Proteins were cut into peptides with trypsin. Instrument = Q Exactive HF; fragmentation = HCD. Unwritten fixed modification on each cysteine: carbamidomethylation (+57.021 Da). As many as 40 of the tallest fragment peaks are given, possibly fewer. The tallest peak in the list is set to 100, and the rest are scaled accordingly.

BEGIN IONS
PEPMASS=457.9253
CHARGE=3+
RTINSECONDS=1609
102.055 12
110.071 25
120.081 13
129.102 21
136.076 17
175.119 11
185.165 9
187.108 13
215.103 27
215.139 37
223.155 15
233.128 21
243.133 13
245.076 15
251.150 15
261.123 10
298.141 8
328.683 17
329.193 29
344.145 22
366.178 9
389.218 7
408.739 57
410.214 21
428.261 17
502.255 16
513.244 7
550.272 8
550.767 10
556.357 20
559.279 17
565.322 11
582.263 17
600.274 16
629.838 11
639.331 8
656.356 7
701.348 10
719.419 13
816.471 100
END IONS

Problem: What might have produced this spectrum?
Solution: LEDVVPYKVPGR (confidence 99%)

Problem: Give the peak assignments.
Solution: 102.055 immonium E, 136.076 immonium Y, 175.119 y1, 187.108 internal DV-CO, 215.103 internal DV, 215.139 a2, 233.128 internal PY-CO, 243.133 b2, 245.076 internal ED, 261.123 internal PY, 329.193 y3, 344.145 internal EDV, 389.218 internal PYK, 408.739 y7(2+), 428.261 y4, 556.357 y5, 565.322 y10(2+), 629.838 y11(2+), 719.419 y6, 816.471 y7

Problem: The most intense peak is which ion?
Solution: The annotation at m/z 816.471 is y7, which stands for the last 7 residues (PYKVPGR), charge 1+.